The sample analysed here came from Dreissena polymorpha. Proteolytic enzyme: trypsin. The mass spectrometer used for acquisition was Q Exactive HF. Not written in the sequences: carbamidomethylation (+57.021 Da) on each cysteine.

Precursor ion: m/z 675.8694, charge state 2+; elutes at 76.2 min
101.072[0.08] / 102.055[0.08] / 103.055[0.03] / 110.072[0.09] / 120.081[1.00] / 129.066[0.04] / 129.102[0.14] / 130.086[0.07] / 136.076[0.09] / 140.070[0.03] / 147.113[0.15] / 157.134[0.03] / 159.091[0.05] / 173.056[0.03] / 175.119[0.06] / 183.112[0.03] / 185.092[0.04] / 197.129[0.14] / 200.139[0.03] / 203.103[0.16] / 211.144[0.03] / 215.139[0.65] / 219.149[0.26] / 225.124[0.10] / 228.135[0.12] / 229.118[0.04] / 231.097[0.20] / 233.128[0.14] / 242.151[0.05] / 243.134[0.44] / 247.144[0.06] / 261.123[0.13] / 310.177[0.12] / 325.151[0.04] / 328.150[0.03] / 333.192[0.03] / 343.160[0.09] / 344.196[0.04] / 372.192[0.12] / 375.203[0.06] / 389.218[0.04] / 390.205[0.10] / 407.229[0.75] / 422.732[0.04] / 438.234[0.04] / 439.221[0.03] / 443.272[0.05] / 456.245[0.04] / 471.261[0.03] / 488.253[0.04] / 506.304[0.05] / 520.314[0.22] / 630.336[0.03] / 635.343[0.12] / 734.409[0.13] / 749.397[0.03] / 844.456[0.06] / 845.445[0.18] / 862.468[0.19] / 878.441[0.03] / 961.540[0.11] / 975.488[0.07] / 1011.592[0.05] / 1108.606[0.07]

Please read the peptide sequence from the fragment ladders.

Precursor m/z = 675.8694, charge = 2+, neutral mass = 1349.724 Da.

y fragments, read from the C-terminus, starting with one water and one proton (19.018):
y1 147.113: +128.095 = K
y2 310.177: +163.064 = Y
y3 407.229: +97.052 = P
y4 520.314: +113.085 = L/I
y5 635.343: +115.029 = D
y6 734.409: +99.066 = V
y7 862.468: +128.059 = Q
y8 961.540: +99.072 = V
y9 1108.606: +147.066 = F
From the last y ion up to MH+: 242.13 = possibly E + L/I, or K + N (order not shown)

Reading the b ions from the N-terminus, with a proton (1.007) as the start:
b2 243.134: +242.127 = possibly E + L/I, or K + N (order not shown)
b3 390.205: +147.071 = F

The steps fix <242.127>FVQVDLPYK, where a mass stands for residues that they leave open. L is written for L/I.

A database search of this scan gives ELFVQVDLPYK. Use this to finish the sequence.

EL accounts for the 242.127 gap (calc. 242.127).
The whole peptide comes to 1349.723 Da, against 1349.724 measured.

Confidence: very strong, 99%
Peak annotations: 147.11 [y1] | 310.18 [y2] | 407.23 [y3] | 520.31 [y4] | 635.34 [y5] | 734.41 [y6] | 862.47 [y7] | 961.54 [y8] | 1108.61 [y9] | 243.13 [b2] | 390.21 [b3] | 129.10 [y1-H2O] | 130.09 [y1-NH3] | 389.22 [y3-H2O] | 844.46 [y7-H2O] | 845.45 [y7-NH3] | 422.73 [y7-H2O++] | 225.12 [b2-H2O] | 372.19 [b3-H2O] | 471.26 [b4-H2O] | 102.06 [a1] | 215.14 [a2] | 200.14 [VQ-CO internal] | 211.14 [LP internal] | 219.15 [FV-CO internal] | 228.14 [VQ internal] | 229.12 [DL internal] | 233.13 [PY-CO internal] | 247.14 [FV internal] | 261.12 [PY internal] | 343.16 [QVD internal] | 375.20 [FVQ internal] | 456.25 [QVDL internal] | 101.07 [imm Q] | 120.08 [imm F] | 136.08 [imm Y]